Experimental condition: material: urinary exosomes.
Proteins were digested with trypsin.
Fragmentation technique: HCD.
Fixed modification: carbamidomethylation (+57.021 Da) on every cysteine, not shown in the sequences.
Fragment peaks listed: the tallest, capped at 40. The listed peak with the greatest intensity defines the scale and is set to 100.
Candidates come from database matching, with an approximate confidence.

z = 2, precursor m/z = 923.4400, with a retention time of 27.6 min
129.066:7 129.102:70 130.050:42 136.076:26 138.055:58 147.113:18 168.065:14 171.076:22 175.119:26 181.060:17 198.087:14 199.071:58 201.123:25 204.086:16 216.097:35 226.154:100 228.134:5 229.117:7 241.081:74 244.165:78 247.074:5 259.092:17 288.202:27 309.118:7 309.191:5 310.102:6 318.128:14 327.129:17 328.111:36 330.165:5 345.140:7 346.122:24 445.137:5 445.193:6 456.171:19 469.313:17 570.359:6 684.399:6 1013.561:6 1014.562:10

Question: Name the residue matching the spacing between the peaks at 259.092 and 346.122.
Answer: The peaks are 87.030 apart, matching serine (S) with residue mass 87.032.

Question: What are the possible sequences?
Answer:
  [Acetyl]-SESQMDITDINTPKPK [probable, 90%]

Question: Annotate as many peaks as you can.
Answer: 129.102 [y1-H2O], 130.050 [b1], 147.113 [y1], 226.154 [y2-H2O], 241.081 [b2-H2O], 244.165 [y2], 259.092 [b2], 318.128 [a3], 327.129 [ESQ-H2O internal], 328.111 [b3-H2O], 330.165 [DIT internal], 345.140 [ESQ internal], 346.122 [b3], 445.193 [DITD internal], 456.171 [b4-H2O], 469.313 [y4], 570.359 [y5], 684.399 [y6], 1013.561 [y9]

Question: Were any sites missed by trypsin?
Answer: The peptide contains none.

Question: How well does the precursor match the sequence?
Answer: -9.3 ppm, based on a calculated m/z of 923.4486.